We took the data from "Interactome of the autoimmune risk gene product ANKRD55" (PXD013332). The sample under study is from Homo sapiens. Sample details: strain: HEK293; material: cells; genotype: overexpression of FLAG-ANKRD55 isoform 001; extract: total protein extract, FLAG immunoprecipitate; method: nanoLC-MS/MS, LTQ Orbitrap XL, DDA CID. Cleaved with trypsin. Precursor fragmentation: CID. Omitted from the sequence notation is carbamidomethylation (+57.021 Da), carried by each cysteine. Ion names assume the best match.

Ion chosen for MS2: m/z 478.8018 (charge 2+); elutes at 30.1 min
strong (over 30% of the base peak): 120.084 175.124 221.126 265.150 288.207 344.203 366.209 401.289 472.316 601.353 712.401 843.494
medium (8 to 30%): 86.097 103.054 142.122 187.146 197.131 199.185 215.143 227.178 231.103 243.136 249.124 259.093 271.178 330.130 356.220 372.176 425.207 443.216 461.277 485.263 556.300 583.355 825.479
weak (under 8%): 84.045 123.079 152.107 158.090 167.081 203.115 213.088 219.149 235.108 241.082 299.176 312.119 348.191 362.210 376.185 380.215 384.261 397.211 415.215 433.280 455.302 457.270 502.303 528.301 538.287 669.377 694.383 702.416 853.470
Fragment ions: 288.207 = y2+ +LR | 401.289 = y3+ +L | 472.316 = y4+ +A | 843.494 = y7+ +LEE | 227.178 = b2+ +LL | 356.220 = b3+ +E | 485.263 = b4+ +E | 556.300 = b5+ +A | 669.377 = b6+ +L | 158.090 = y1-NH3+ | 271.178 = y2-NH3+ | 384.261 = y3-NH3+ | 455.302 = y4-NH3+ | 583.355 = y5-H2O+ | 712.401 = y6-H2O+ | 825.479 = y7-H2O+ | 538.287 = b5-H2O+ | 457.270 = a4+ | 312.119 = internal EEA-H2O | 330.130 = internal EEA | 372.176 = internal LEE | 443.216 = internal LEEA | 84.045 = Imm-E-H2O | 86.097 = Imm-L/I
Best candidate: LLEEALLR
ID confidence: highly likely
Lower-ranked matches: none
Elemental formula: C43H77N11O13 | Explained intensity: 44% | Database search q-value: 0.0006 | Measured neutral mass: 955.589 Da